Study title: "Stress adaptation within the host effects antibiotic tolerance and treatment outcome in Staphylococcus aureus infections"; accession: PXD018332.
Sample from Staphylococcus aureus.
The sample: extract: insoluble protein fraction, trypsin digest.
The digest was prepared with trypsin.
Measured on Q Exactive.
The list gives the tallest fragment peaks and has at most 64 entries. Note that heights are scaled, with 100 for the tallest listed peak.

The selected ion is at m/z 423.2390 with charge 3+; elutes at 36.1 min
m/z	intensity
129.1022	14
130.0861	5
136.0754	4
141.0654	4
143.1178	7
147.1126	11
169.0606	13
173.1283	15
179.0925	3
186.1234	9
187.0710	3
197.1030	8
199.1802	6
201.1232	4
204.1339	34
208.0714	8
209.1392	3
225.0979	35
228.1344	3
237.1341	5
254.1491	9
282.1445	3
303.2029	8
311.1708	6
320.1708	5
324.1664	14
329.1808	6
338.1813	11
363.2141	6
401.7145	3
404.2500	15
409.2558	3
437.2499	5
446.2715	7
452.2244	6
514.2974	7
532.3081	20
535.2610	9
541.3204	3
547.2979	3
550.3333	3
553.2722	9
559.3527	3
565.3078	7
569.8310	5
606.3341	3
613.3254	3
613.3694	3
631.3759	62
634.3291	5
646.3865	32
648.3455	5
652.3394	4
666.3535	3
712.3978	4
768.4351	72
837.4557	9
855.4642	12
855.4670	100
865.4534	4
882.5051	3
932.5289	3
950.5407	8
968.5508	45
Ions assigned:
m/z 129.10: y1-H2O+
m/z 130.09: y1-NH3+
m/z 147.11: y1+
m/z 169.06: b2-H2O+
m/z 173.13: int. LS-CO
m/z 186.12: y2-H2O+
m/z 187.07: b2+
m/z 197.10: int. SH-CO
m/z 201.12: int. LS
m/z 204.13: y2+
m/z 209.14: int. HV-CO
m/z 225.10: int. SH
m/z 228.13: int. VQ
m/z 237.13: int. HV
m/z 282.14: b3-H2O+
m/z 303.20: y3+
m/z 311.17: int. VQT-H2O
m/z 320.17: int. LSH-H2O
m/z 324.17: int. SHV
m/z 329.18: int. VQT
m/z 338.18: int. LSH
m/z 404.25: y4+
m/z 437.25: int. LSHV
m/z 452.22: int. SHVQ
m/z 514.30: y5-H2O+
m/z 532.31: y5+
m/z 541.32: y10++
m/z 569.83: y11++
m/z 613.37: y6-H2O+
m/z 631.38: y6+
m/z 768.44: y7+
m/z 837.46: y8-H2O+
m/z 855.47: y8+
m/z 950.54: y9-H2O+
m/z 968.55: y9+
Top candidate: EGLLSHVQTVGK (confidence 0.99)
Calculated monoisotopic mass: 1266.6932 Da
Precursor error: +1.6 ppm
Matched intensity: 77%
Observed mass: 1266.695 Da